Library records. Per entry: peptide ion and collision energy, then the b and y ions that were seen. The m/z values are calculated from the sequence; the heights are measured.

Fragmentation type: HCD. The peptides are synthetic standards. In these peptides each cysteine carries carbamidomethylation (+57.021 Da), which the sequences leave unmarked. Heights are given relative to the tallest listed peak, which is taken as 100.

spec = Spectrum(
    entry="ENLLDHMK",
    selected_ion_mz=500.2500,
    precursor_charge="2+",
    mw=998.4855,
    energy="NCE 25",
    mz=np.array([147.113,244.093,278.153,357.177,378.707,415.212,435.729,470.261,530.239,643.323,722.347,756.407,870.450]),
    int=np.array([26,45,24,14,30,29,17,5,87,100,5,77,24]),
    ann=["y1","b2","y2","b3","y6²⁺","y3","y7²⁺","b4","y4","y5","b6","y6","y7"]
)

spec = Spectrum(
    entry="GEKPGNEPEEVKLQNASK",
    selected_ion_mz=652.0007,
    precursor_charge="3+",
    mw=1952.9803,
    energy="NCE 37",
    mz=np.array([147.113,234.145,419.225,547.283,621.838,660.367,788.462,820.418,884.465,887.531,1242.669]),
    int=np.array([44,40,27,42,49,87,64,60,24,31,100]),
    ann=["y1","y2","y4","y5","y11²⁺","y6","y7","y15²⁺","y16²⁺","y8","y11"]
)

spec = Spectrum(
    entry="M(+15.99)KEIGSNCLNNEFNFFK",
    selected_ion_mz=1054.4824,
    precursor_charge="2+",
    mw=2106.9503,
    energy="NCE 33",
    mz=np.array([147.113,276.138,294.181,405.180,441.250,518.264,555.293,575.286,702.361,703.806,776.361,831.404,945.446,1059.489,1172.573,1332.604,1446.647,1590.701,1703.785,1832.827]),
    int=np.array([31,82,62,100,28,21,40,11,46,8,9,22,27,22,12,10,13,44,19,11]),
    ann=["y1","b2","y2","b3","y3","b4","y4","b5","y5","b12²⁺","b7","y6","y7","y8","y9","y10","y11","y13","y14","y15"]
)

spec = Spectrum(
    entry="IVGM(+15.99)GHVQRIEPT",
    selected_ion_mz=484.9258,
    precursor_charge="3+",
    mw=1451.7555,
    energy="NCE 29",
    mz=np.array([120.066,213.160,217.118,270.181,306.152,346.161,417.217,421.740,459.245,490.270,497.766,518.780,592.298,615.346,618.830,620.809,670.343,743.405,842.473,979.532,994.525,1036.553]),
    int=np.array([4,24,76,1,1,3,1,1,2,7,3,8,4,5,3,100,52,8,7,1,1,3]),
    ann=["y1","b2","y2","b3","b6²⁺","y3","b4","y7²⁺","y4","y8²⁺","b9²⁺","y9²⁺","y10²⁺","y5","b11²⁺","y11²⁺","y12²⁺","y6","y7","y8","b9","y9"]
)

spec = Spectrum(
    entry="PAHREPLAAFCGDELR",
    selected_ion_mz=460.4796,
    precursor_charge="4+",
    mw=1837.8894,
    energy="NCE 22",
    mz=np.array([169.097,175.119,209.126,266.640,288.203,295.151,296.154,315.175,344.680,364.198,375.166,401.222,417.246,417.541,436.741,448.700,462.257,472.259,474.891,532.273,545.793,589.294,591.300,625.809,654.319,711.833,749.325,776.354,872.474,896.393,943.511,1090.579]),
    int=np.array([1,3,1,2,9,2,1,1,1,1,11,2,15,2,15,2,1,100,1,17,52,59,3,4,3,2,9,1,1,1,4,1]),
    ann=["b2","y1","y3²⁺","y4²⁺","y2","y5²⁺","b5²⁺","b9³⁺","b6²⁺","b10³⁺","y6²⁺","b7²⁺","y3","b11³⁺","b8²⁺","y7²⁺","b4","b9²⁺","b13³⁺","y4","b10²⁺","y5","b5","b11²⁺","b12²⁺","b13²⁺","y6","b14²⁺","b8","y7","b9","b10"]
)

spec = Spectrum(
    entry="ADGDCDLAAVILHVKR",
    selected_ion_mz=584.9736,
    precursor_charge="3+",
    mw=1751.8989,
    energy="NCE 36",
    mz=np.array([175.119,187.071,244.093,270.174,303.214,326.716,383.258,402.282,432.793,468.311,503.830,539.341,560.372,617.885,652.425,765.509,864.578,935.615,1006.652,1119.736]),
    int=np.array([61,52,19,10,21,18,27,32,18,40,40,74,21,17,84,100,58,94,73,11]),
    ann=["y1","b2","b3","y4²⁺","y2","y5²⁺","y6²⁺","y3","y7²⁺","y8²⁺","y9²⁺","y4","y10²⁺","y11²⁺","y5","y6","y7","y8","y9","y10"]
)

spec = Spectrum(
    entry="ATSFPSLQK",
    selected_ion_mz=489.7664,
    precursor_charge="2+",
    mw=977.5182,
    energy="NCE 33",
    mz=np.array([147.113,173.092,260.124,275.171,286.674,360.208,388.255,475.287,572.340,719.409,806.441,907.488]),
    int=np.array([7,19,1,12,14,3,9,10,100,17,35,2]),
    ann=["y1","b2","b3","y2","y5²⁺","y6²⁺","y3","y4","y5","y6","y7","y8"]
)

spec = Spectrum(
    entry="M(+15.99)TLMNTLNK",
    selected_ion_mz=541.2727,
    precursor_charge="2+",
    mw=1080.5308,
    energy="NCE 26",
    mz=np.array([147.113,249.090,261.156,360.689,362.174,374.240,417.231,475.287,493.215,589.330,720.371,821.390,833.455,934.503]),
    int=np.array([19,60,27,3,29,10,3,14,4,43,100,10,87,19]),
    ann=["y1","b2","y2","y6²⁺","b3","y3","y7²⁺","y4","b4","y5","y6","b7","y7","y8"]
)

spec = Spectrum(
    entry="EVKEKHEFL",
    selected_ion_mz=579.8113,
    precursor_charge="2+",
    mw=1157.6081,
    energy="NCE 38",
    mz=np.array([132.102,229.118,279.170,357.213,376.208,440.730,465.756,486.256,514.264,515.290,545.272,614.351,673.367,751.410,802.409,880.452,930.504,1027.521]),
    int=np.array([49,14,100,9,6,25,39,21,44,15,86,7,43,12,39,20,73,4]),
    ann=["y1","b2","y2","b3","b6²⁺","b7²⁺","y7²⁺","b4","b8²⁺","y8²⁺","y4","b5","y5","b6","y6","b7","y7","b8"]
)

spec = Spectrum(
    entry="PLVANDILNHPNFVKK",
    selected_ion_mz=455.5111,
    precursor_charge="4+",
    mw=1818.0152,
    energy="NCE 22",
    mz=np.array([147.113,211.144,310.213,318.197,366.214,381.250,403.908,435.253,492.275,495.293,548.817,605.359,610.320,662.872,723.404,732.440]),
    int=np.array([3,6,4,2,2,21,5,8,17,4,100,9,43,4,4,6]),
    ann=["y1","b2","b3","y5²⁺","y9³⁺","b4","y10³⁺","y7²⁺","y8²⁺","b5","y9²⁺","y10²⁺","b6","y11²⁺","b7","y6"]
)